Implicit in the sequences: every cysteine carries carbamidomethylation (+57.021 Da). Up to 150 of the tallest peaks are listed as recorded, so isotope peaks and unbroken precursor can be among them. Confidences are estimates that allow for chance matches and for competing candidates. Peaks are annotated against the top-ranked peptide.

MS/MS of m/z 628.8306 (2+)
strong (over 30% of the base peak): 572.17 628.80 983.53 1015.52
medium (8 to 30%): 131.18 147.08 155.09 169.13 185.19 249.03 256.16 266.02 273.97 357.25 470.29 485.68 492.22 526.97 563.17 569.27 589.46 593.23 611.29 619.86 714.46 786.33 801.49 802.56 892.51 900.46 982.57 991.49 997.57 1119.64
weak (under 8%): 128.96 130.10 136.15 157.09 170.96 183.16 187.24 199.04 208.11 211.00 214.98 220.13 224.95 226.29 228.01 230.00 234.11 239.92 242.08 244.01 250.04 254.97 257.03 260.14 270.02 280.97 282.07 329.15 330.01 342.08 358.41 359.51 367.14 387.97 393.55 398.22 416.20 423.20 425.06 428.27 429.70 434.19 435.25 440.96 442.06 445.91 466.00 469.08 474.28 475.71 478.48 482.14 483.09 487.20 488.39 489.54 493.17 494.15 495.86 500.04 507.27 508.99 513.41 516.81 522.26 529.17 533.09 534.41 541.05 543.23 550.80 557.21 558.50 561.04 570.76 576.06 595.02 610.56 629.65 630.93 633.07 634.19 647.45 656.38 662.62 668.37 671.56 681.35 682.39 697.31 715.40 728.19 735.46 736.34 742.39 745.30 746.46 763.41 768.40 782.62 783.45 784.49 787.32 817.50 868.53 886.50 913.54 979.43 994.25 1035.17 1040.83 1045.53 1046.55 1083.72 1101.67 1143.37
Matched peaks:
- y1 +K(+8.01), 155.09
- y4 +SSS, 416.20
- y7 +GQL, 714.46
- y8 +S, 801.49
- y9 +V, 900.46
- y10 +D, 1015.52
- y11^2 +Q, 572.17
- b3 +LQD, 357.25
- b5 +VS, 543.23
- y4-H2O, 398.22
- a4, 428.27
- b10-H2O or y10-H2O, 997.57
- precursor-H2O^2, 619.86
- b3 M+1, 358.41
- y7 M+1, 715.40
- y8 M+1, 802.56
Candidate: LQDVSGQLSSSK(+8.01), almost certain
Modifications: a heavy SILAC label on K12; Chemical formula: C45[13C]6H89N13[15N]2O21; Theoretical neutral mass: 1255.6499 Da; Precursor mass error: -2.6 ppm; Share of listed intensity explained: 20%; From protein: Bromodomain-containing protein 3 (BRD3, Q15059); Position in protein: 672-683

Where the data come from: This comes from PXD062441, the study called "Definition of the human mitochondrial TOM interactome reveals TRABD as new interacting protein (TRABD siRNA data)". The sample was taken from Homo sapiens. The study maps the human mitochondrial TOM complex interactome and identifies TRABD as a new interactor. In this dataset, HEK293 cells were treated with TRABD siRNA or non-targeting siRNA, SILAC labelled, and lysates were mixed to measure the effect of TRABD knockdown on the cellular proteome, in four biological replicates with a label switch. Conditions of this sample: strain: HEK293 Flp-In T-REx; material: whole cell lysate; medium: SILAC DMEM high glucose with 10% dialyzed FBS; time: 72 h after siRNA transfection; silac mix: TRABD siRNA versus non-targeting siRNA. Digestion protease: trypsin. The instrument was Orbitrap Ascend, and the fragmentation method was HCD. The fragment scans are low resolution (about ±0.5 m/z).